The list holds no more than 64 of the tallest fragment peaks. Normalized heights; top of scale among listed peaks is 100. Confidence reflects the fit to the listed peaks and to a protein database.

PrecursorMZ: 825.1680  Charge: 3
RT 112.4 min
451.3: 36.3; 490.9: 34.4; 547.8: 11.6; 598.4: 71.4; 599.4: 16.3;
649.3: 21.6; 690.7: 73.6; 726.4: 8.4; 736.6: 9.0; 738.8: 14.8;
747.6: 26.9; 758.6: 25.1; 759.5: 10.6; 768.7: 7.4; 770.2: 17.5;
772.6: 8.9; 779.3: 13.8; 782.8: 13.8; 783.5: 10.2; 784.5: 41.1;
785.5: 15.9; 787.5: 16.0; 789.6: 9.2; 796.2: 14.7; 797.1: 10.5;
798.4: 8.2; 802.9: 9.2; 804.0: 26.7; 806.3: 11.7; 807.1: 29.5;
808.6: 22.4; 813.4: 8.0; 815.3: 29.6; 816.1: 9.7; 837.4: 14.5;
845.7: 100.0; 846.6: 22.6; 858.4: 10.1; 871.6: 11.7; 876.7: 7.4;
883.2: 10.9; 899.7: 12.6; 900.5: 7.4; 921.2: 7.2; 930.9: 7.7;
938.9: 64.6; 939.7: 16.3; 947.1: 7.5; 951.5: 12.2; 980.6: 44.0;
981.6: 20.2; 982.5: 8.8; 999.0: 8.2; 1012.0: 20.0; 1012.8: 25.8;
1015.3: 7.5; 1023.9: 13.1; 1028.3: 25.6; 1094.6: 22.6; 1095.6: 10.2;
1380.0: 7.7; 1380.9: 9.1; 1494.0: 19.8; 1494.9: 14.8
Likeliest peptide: (+304.21)-ILNISPPLNLNPVWFK(+304.21)
Estimated confidence: confident, 99%
PTMs: a TMTpro tag on the N-terminus and a TMTpro tag on K16 | Calculated mass: 2472.4754 Da | Error: +2.7 ppm | Termini: one end was not made by the enzyme
Peak assignments: 451.3 [y1 +K(+304.21)]; 598.4 [y2 +F]; 784.5 [y3 +W]; 980.6 [y5 +PV]; 490.9 [y5 2+]; 1094.6 [y6 +N]; 815.3 [y11 2+]; 758.6 [b4]; 1380.0 [b10]; 690.7 [b10 2+]; 1494.0 [b11 +N]; 747.6 [b11 2+]; 796.2 [b12 2+ +P]; 845.7 [b13 2+ +V]; 938.9 [b14 2+ +W]; 1012.0 [b15 2+ +F]; 599.4 [y2 M+1]; 759.5 [b4 M+1]; 785.5 [y3 M+1]; 981.6 [y5 M+1]; 1095.6 [y6 M+1]; 1494.9 [b11 M+1]

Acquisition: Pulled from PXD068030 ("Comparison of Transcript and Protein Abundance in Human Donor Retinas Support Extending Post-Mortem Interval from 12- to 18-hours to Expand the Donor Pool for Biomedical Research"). Species of origin: Homo sapiens. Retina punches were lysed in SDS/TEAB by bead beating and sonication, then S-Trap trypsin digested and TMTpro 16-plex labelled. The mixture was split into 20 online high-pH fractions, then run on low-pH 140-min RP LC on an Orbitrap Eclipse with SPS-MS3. Peptides were generated by digestion with trypsin. Peptides were fragmented with CID and the spectra were recorded on Orbitrap Eclipse. Fragments were measured at unit resolution, so match them within 0.5 m/z.